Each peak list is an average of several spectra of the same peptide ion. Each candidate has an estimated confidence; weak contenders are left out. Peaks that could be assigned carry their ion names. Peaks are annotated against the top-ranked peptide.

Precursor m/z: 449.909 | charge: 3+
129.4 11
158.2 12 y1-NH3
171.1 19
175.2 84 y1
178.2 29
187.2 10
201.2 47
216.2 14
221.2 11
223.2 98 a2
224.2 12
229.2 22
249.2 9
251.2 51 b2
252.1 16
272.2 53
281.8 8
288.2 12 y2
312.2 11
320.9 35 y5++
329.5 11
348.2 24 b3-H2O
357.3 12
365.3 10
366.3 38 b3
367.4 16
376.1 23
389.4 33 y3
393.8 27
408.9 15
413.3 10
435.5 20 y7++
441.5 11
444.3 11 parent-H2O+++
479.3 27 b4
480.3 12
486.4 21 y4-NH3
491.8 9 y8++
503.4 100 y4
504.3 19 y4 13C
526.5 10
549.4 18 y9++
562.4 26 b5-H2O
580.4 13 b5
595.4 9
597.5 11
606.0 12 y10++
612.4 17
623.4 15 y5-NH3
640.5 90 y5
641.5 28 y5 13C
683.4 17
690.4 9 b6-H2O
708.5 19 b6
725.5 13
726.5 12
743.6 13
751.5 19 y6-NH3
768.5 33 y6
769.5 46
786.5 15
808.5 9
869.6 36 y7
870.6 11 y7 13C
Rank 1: HIDITQHNTLR - very strong
Mods: none | Chemical formula: C57H94N20O18 | Theoretical neutral mass: 1346.7055 Da

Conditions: organism=Zea mays. The peptide ions were fragmented by HCD. MS2 resolution: low (0.5 m/z tolerance).